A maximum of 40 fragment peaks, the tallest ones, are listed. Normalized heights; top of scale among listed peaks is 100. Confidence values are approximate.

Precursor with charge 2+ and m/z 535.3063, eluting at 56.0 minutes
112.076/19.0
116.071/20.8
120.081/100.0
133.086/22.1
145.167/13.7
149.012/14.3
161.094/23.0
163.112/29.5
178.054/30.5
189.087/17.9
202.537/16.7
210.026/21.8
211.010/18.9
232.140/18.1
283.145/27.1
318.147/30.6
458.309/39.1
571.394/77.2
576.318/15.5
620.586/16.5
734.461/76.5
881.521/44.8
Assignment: STFYLLLGR [99%]
PTMs: none
Molecular formula: C51H80N12O13
Precursor mass error: +1.2 ppm
Explained intensity: 62%
Residues whose order the peaks leave open: S1-T2, G8-R9
Ion assignments:
112.076/19.0 = ?
116.071/20.8 = ?
120.081/100.0 = imm(F)
133.086/22.1 = ?
145.167/13.7 = ?
149.012/14.3 = ?
161.094/23.0 = a_2
163.112/29.5 = ?
178.054/30.5 = ?
189.087/17.9 = b_2
202.537/16.7 = ?
210.026/21.8 = ?
211.010/18.9 = ?
232.140/18.1 = y_2
283.145/27.1 = ?
318.147/30.6 = b_3-H2O
458.309/39.1 = y_4
571.394/77.2 = y_5
576.318/15.5 = ?
620.586/16.5 = ?
734.461/76.5 = y_6
881.521/44.8 = y_7

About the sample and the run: Enzymatic digestion was performed using trypsin. Acquisition: HCD on Q Exactive.